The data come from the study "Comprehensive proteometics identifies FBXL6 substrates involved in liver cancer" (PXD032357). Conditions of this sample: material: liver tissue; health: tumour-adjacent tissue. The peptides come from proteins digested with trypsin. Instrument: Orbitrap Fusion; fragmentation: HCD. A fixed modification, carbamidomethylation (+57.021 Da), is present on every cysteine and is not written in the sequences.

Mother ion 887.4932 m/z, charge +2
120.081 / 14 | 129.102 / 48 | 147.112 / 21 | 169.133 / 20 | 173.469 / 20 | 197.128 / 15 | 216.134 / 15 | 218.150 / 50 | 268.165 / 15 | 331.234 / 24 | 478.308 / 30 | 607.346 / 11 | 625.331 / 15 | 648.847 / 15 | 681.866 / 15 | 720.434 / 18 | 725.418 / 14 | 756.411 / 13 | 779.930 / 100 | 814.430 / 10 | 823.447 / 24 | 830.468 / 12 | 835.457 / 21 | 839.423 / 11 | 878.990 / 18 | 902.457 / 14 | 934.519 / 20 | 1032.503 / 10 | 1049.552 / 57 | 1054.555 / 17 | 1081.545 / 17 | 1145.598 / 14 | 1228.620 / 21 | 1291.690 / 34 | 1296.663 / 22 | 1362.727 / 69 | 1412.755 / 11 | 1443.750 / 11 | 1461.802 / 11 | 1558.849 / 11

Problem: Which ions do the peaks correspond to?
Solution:
147.11,y1
218.15,y2
331.23,y3
478.31,y4
607.35,y5
720.43,y6
835.46,y7
934.52,y8
1049.55,y9
1291.69,y10
1362.73,y11
681.87,y11²⁺
1461.80,y12
1558.85,y13
779.93,y13²⁺
823.45,y14²⁺
216.13,b2
1054.56,b9
1296.66,b11
648.85,b11²⁺
1443.75,b12
814.43,b14²⁺
129.10,y1-H2O
878.99,parent-NH3²⁺
169.13,int. PV-CO
197.13,int. PV
268.17,int. PVA
625.33,int. PVAK[GG]D
120.08,F immonium

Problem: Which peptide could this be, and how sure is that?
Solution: KSPVAK[GG]DVDLEFLAK
Confidence: very high, 99%

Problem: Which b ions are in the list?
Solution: b2, b9, b11, b12 and b14.